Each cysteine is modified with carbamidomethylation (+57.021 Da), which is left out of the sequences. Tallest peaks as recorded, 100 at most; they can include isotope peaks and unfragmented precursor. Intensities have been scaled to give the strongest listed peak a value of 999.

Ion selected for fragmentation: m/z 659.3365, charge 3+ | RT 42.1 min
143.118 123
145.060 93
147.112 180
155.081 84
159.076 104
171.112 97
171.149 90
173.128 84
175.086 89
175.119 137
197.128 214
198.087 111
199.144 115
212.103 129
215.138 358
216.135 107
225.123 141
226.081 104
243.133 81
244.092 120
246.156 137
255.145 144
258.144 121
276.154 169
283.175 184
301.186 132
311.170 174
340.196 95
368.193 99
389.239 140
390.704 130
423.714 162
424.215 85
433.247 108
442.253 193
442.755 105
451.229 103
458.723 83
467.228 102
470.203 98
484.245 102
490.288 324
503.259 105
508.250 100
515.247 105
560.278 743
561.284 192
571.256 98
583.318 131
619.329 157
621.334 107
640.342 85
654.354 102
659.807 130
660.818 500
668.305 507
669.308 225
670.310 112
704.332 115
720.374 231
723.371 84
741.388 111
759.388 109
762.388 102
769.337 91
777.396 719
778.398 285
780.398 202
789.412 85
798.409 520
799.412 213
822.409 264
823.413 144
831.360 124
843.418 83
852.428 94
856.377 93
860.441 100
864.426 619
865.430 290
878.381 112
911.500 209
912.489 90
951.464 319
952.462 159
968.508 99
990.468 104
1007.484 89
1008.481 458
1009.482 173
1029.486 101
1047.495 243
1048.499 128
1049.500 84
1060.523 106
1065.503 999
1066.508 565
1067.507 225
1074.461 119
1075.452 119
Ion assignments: 147.11 y1 +K; 276.15 y2 +E; 389.24 y3 +L; 490.29 y4 +T; 619.33 y5 +E; 720.37 y6 +T; 777.40 y7 +G; 864.43 y8 +S; 951.46 y9 +S; 1008.48 y10 +G; 1065.50 y11 +G; 852.43 y19 2+; 145.06 b2 +GS; 484.25 b6; 583.32 b7 +V; 640.34 b8 +G; 741.39 b9 +T; 798.41 b10 +G; 911.50 b11 +L; 968.51 b12 +G; 258.14 y2-H2O; 759.39 y7-H2O; 423.71 y8-H2O 2+; 990.47 y10-H2O; 1047.50 y11-H2O; 843.42 y19-H2O 2+; 255.15 b3-H2O; 467.23 b6-NH3; 723.37 b9-H2O; 780.40 b10-H2O; 390.70 b10-H2O 2+; 143.12 int. GL-CO; 155.08 int. PG; 159.08 int. GT; 171.11 int. GL; 197.13 int. TL-H2O; 212.10 int. PGG; 215.14 int. TL; 216.14 int. SK; 225.12 int. LE-H2O; 243.13 int. LE; 283.18 int. KPG; 311.17 int. PGGV; 340.20 int. KPGG; 368.19 int. PGGVG; 424.22 y8-H2O 2+ isotope; 778.40 y7 isotope; 799.41 b10 isotope; 865.43 y8 isotope; 952.46 y9 isotope; 1009.48 y10 isotope; 1048.50 y11-H2O isotope; 1049.50 y11-H2O 2nd isotope; 1066.51 y11 isotope; 1067.51 y11 2nd isotope
Hits:
1. GSKPGGVGTGLGGSSGTETLEK 99%
Mods: none | Molecular formula: C81H138N24O33 | Monoisotopic mass: 1974.9858 Da | Backbone bonds with an ion: 18 of 21 | From protein: OTU domain-containing protein 7B (OTUD7B, Q6GQQ9) | Position in protein: 529-550 | Taxon: Homo sapiens | Neutral mass: 1974.988 Da | Order taken from the database: G1-S2, P4-G6

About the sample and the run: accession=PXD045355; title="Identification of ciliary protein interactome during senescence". The sample was obtained from Homo sapiens. Proximity biotinylation (FBF1-BirA or CENEXIN1-APEX2), streptavidin pull-down; BirA samples by SDS-PAGE whole-lane in-gel trypsin digestion, APEX2 samples by on-bead digestion; label-free LC-MS/MS on Q Exactive. Recorded for this sample: strain: RPTEC/TERT1; material: renal proximal tubular epithelial cells; genotype: APEX2 only; extract: streptavidin enrichment of biotinylated proteins. Digestion enzyme: trypsin. The mass spectrometer used for acquisition was Q Exactive.